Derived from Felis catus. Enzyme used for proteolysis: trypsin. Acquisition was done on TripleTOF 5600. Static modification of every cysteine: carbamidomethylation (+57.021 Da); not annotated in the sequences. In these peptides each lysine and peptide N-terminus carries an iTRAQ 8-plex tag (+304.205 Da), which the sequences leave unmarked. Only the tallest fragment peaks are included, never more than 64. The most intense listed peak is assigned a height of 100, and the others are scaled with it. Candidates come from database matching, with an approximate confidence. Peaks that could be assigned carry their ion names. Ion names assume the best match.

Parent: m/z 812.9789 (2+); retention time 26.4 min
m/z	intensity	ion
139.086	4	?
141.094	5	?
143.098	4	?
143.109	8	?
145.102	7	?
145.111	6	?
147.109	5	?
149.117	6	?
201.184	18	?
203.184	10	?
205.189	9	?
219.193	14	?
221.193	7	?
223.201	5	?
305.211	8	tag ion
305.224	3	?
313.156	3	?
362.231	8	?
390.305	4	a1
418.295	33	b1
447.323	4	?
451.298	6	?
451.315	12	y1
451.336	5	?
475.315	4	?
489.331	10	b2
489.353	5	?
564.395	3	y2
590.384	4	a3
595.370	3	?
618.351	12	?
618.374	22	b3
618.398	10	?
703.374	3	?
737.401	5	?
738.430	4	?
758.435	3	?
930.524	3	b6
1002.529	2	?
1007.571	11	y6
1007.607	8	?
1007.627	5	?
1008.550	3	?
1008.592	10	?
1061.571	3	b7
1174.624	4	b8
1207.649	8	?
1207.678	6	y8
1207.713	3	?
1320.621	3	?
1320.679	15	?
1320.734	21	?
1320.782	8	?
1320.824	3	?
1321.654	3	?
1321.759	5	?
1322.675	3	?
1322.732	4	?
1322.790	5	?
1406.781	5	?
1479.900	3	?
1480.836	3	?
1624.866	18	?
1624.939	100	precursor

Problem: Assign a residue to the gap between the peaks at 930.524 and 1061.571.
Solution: The distance between the peaks is 131.047, which fits the residue mass of methionine (M), 131.040.

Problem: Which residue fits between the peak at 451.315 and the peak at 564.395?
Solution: A residue mass of 113.084, that of leucine or isoleucine (L/I), matches the observed gap of 113.080.

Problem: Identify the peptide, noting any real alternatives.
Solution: LAEPSQMLK
Match confidence: high
Lower-ranked matches: none

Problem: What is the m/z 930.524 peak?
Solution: The ion at m/z 930.524 is b6, corresponding to the first 6 residues (LAEPSQ), charge 1+.

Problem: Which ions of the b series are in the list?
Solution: b1, b2, b3, b6, b7 and b8.

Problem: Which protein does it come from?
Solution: Catenin beta 1 (CTNNB1, A0ABI7WMP4), residues 127 to 135.